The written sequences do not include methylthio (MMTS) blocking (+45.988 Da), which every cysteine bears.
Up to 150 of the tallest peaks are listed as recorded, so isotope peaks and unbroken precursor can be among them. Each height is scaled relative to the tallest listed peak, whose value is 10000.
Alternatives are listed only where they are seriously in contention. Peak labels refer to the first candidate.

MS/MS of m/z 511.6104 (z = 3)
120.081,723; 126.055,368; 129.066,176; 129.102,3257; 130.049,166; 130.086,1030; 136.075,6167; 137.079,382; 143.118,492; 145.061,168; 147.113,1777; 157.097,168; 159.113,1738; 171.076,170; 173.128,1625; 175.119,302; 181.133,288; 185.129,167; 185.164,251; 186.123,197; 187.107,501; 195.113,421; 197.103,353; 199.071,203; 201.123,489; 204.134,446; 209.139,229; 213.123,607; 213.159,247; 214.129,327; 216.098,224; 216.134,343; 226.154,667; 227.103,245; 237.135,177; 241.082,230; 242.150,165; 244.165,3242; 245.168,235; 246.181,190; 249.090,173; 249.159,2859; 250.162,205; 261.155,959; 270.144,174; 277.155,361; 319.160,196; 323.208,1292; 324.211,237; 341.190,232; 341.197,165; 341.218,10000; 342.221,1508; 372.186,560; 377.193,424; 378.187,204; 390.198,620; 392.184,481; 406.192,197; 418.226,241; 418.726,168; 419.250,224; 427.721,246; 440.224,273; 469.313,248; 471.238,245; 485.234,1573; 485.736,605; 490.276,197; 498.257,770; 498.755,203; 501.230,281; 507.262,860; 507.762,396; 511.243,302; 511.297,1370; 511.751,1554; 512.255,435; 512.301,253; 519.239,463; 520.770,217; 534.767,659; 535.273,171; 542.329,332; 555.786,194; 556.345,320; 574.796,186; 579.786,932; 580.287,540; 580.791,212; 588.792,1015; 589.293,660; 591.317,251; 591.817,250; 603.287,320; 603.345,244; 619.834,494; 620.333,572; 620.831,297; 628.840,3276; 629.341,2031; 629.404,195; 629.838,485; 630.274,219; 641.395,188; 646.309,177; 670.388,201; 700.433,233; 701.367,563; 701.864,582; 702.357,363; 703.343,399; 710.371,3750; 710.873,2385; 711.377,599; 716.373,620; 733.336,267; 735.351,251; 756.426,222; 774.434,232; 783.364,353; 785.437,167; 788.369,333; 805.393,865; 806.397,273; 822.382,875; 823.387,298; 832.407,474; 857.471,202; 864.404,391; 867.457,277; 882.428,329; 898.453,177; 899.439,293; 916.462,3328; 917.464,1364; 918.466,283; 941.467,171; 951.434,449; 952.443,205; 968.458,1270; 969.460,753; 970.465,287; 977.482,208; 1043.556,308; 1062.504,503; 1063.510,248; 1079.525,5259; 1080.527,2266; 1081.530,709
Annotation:
m/z 147.113: y1
m/z 244.165: y2
m/z 341.218: y3
m/z 469.313: y4
m/z 556.345: y5
m/z 670.388: y6
m/z 1043.556: y9
m/z 628.840: y11++
m/z 710.371: y12++
m/z 277.155: b2
m/z 490.276: b4
m/z 716.373: b6
m/z 977.482: b8
m/z 129.102: y1-H2O
m/z 130.086: y1-NH3
m/z 226.154: y2-H2O
m/z 323.208: y3-H2O
m/z 619.834: y11-H2O++
m/z 620.333: y11-NH3++
m/z 701.367: y12-H2O++
m/z 701.864: y12-NH3++
m/z 249.159: a2
m/z 195.113: int PP
m/z 214.129: int GR
m/z 216.134: int SK
m/z 227.103: int PE
m/z 377.193: int YGR
m/z 440.224: int GRPE
m/z 703.343: int PEFNSK
m/z 120.081: imm(F)
m/z 136.075: imm(Y)
m/z 137.079: imm(Y) M+1
m/z 245.168: y2 M+1
m/z 250.162: a2 M+1
m/z 324.211: y3-H2O M+1
m/z 342.221: y3 M+1
m/z 620.831: y11-NH3++ M+1
m/z 629.341: y11++ M+1
m/z 629.838: y11++ M+2
m/z 710.873: y12++ M+1
m/z 711.377: y12++ M+2
Candidates:
  LYGRPEFNSKPPK | 99%
Formula: C71H109N19O19
Explained intensity: 49%
Bonds covered: 10 of 12
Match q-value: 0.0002
Protein match: LysM domain-containing protein (AXG93_4448s1050, A0A176VD03)
Location: 681-693
Organism: Marchantia polymorpha
Order not fixed by the main ion series: G3-R4, P5-E6
Probably mixed in: SVSTDKDVHVIAGSEEEGGK, 4+, precursor 511.75. Ions: b2 187.107, y2 204.134, y3 261.155, y4 390.198, y5 519.239, b7 733.336, b8 832.407, b9 969.460

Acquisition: The sample was taken from Marchantia polymorpha. Cleaved with trypsin. Fragmentation: HCD; instrument: Orbitrap Exploris 480.